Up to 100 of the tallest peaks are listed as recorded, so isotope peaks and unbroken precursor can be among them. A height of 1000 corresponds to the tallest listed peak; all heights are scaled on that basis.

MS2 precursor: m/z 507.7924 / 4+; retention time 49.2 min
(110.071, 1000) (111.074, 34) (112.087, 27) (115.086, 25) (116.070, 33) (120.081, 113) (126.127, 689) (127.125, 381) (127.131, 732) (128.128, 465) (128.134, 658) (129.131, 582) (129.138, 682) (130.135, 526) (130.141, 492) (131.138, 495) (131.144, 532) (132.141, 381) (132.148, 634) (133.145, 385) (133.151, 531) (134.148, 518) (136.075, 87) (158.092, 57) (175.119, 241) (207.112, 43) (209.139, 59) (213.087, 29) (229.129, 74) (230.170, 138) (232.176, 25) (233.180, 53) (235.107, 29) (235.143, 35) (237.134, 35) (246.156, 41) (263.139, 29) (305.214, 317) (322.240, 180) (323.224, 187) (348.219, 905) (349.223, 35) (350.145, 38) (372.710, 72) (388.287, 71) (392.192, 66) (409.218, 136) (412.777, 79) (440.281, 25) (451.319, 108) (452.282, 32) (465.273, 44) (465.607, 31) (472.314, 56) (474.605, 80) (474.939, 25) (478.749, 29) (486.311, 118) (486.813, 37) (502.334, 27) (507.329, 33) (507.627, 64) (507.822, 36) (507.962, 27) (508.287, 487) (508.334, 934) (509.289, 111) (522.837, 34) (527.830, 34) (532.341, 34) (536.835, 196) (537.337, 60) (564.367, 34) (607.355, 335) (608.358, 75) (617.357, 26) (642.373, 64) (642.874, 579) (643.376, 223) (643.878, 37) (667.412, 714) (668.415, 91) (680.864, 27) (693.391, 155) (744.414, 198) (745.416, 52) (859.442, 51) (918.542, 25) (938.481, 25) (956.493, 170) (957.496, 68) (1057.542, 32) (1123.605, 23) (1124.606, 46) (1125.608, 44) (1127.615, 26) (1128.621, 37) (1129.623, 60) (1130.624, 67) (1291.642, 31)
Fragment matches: 175.12 [y1 +R], 246.16 [y2 +A], 409.22 [y3 +Y], 607.36 [y5 +VV], 744.41 [y6 +H], 372.71 [y6++], 859.44 [y7 +D], 956.49 [y8 +P], 478.75 [y8++], 1057.54 [y9 +T], 1291.64 [y11 +SF], 412.78 [b2++ +[TMTpro]-K[TMTpro]S], 486.31 [b3++ +F], 536.84 [b4++ +T], 642.87 [b6++ +PD], 474.61 [b7+++ +H], 158.09 [y1-NH3], 229.13 [y2-NH3], 392.19 [y3-NH3], 938.48 [y8-H2O], 527.83 [b4-H2O++], 207.11 [int SF-CO], 209.14 [int HV-CO], 213.09 [int PD], 235.11 [int SF], 235.14 [int VY-CO], 237.13 [int HV], 263.14 [int VY], 350.15 [int PDH], 110.07 [immonium H], 112.09 [immonium R-NH3], 120.08 [immonium F], 136.08 [immonium Y], 305.21 [whole tag], 126.13 [reporter ion], 127.13 [reporter ion], 127.13 [reporter ion], 128.13 [reporter ion], 128.13 [reporter ion], 129.13 [reporter ion], 129.14 [reporter ion], 130.14 [reporter ion], 130.14 [reporter ion], 131.14 [reporter ion], 131.14 [reporter ion], 132.14 [reporter ion], 132.15 [reporter ion], 133.15 [reporter ion], 133.15 [reporter ion], 134.15 [reporter ion], 111.07 [immonium H 13C], 474.94 [b7+++ 13C], 486.81 [b3++ 13C], 537.34 [b4++ 13C], 608.36 [y5 13C], 643.38 [b6++ 13C], 643.88 [b6++ 13C2], 745.42 [y6 13C], 957.50 [y8 13C]
Best match: [TMTpro]-K[TMTpro]SFTPDHVVYAR (99%)
Chemical formula: C81[13C]14H148N20[15N]4O24 | Theoretical neutral mass: 2027.1449 Da | Precursor mass error: -2.2 ppm | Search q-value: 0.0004 | From protein: Caveolae-associated protein 1 (CAVIN1, Q6NZI2) | Position in protein: 299-310 | Organism: Homo sapiens

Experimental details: The analysed material came from Homo sapiens. Digest: trypsin. Mass spectrometer: Orbitrap Exploris 480. Fragmentation method: HCD.